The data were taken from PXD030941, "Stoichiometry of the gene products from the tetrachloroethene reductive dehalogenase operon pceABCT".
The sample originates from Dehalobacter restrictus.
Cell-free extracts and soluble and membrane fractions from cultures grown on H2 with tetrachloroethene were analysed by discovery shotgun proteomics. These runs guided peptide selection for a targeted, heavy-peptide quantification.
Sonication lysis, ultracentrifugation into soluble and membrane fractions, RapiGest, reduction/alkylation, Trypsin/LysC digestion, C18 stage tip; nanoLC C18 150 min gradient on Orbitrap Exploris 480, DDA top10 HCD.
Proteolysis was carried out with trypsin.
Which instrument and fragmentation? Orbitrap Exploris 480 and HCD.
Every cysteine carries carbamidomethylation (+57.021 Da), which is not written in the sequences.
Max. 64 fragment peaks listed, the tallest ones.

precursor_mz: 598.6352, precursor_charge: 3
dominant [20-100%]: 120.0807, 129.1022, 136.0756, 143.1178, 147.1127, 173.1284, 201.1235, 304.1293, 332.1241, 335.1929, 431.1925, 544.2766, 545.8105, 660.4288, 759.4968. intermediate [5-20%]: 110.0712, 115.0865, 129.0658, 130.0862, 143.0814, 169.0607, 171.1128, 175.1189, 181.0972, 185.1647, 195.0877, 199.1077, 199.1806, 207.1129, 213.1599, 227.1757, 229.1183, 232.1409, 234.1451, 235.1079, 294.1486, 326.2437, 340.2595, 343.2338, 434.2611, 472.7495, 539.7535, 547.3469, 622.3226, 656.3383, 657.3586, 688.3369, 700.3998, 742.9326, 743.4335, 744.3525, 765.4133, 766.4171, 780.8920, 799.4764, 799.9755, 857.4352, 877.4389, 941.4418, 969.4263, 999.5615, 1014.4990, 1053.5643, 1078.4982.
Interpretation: ISFAPTVHDAYNLAM[+15.9949]K 90%
Mods: oxidation on M15; Monoisotopic mass: 1792.8818 Da; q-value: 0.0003; Taxon: Dehalobacter restrictus; Neutral mass: 1792.884 Da; Order taken from the database: I1-S2, F3-A4, P5-V7, D9-A14
Peak identities:
y1	147.1127
y2	294.1486
y8	941.4418
y9	1078.4982
y9²⁺	539.7535
y12²⁺	688.3369
b2	201.1235
y1-H2O	129.1022
y1-NH3	130.0862
y8-CH4SO	877.4389
y9-CH4SO	1014.4990
y12-CH4SO²⁺	656.3383
a2	173.1284
imm H	110.0712
imm F	120.0807
imm Y	136.0756